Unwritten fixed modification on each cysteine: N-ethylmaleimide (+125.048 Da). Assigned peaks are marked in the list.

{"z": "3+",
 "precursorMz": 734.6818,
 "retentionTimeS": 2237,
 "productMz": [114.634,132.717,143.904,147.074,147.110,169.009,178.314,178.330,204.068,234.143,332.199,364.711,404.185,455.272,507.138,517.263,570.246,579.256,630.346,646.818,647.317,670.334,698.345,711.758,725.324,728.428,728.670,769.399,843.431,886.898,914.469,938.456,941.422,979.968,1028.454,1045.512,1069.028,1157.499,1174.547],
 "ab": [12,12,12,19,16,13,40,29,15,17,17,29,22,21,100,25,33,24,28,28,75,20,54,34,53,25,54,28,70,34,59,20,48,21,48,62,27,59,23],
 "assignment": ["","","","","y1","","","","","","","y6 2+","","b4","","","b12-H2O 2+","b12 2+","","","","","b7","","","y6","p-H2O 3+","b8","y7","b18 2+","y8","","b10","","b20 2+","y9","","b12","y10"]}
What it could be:
1. RAVQGGEAGDSEMADAARPWK	0.99
Modifications: none
Chemical formula: C91H144N30O32S
Calculated mass: 2201.0284 Da
Explained intensity: 52%
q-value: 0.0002
From protein: BY PROTMAP: gi|472583440|gb|EMS21073.1| C-terminal domain kinase, subunit gamma, CTK3 [Rhodosporidium toruloides NP11] gi|647396800|emb|CDR39359.1| RHTO0S04e04302g1_1 [Rhodosporidium toruloides] (FGENESH: predicted gene_9.182, A0A0K3CKK8)
Location: 285-305
Taxon: Rhodotorula toruloides
Observed mass: 2201.024 Da
Stretches of unproven order: R1-Q4, G5-E7, G9-D10, A16-R18, P19-W20

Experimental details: The study's record names Yarrowia lipolytica and Rhodotorula toruloides. Conditions of this sample: strain: IFO0880; material: cells; method: label-free data-dependent acquisition, Orbitrap Fusion Lumos. Peptides were produced with trypsin as the protease. Fragmentation: HCD.